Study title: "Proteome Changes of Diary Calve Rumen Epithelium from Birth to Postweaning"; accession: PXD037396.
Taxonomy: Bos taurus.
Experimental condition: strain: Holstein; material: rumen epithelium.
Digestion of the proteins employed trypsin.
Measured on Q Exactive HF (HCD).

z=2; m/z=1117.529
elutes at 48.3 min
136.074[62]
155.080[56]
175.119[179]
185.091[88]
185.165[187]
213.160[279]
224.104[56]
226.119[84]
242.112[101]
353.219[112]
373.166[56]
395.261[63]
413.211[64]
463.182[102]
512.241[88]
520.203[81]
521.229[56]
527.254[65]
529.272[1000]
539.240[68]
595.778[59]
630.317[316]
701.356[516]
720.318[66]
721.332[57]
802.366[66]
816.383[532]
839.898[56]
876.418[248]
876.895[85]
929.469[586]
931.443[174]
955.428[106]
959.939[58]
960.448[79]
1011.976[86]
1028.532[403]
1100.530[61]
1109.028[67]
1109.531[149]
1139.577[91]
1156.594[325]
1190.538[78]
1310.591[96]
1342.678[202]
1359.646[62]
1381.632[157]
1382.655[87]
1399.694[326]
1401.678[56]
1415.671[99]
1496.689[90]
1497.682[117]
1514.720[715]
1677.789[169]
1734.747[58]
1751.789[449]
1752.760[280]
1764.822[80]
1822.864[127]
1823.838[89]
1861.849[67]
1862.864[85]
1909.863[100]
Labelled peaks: 136.074: imm. Y; 155.080: int GP; 175.119: y1; 185.091: int PS; 185.165: int VL-CO; 213.160: int VL; 224.104: int GPS-H2O; 226.119: int PQ; 242.112: int GPS; 373.166: b4; 463.182: int PSYN(deam); 512.241: y4-NH3; 520.203: int PSYN(deam)G; 529.272: y4; 539.240: b6-H2O; 630.317: y5; 701.356: y6; 720.318: b7; 816.383: y7; 929.469: y8; 931.443: y16(2+); 959.939: y17(2+); 960.448: y17(2+) M+1; 1028.532: y9; 1139.577: y10-NH3; 1156.594: y10; 1342.678: y11; 1382.655: y12-NH3; 1399.694: y12; 1496.689: y13-H2O; 1497.682: y13-NH3; 1514.720: y13; 1677.789: y14; 1764.822: y15; 1861.849: y16; 1862.864: y16 M+1
Potential peptides:
1. SDLGPSYN(deam)GWQVLDATPQER (99%)
Modified residues: deamidation on N8; Backbone bonds with an ion: 15 of 19; Protein match: Protein-glutamine gamma-glutamyltransferase E (TGM3, A6QP57); Order taken from the database: S1-L3, P17-E19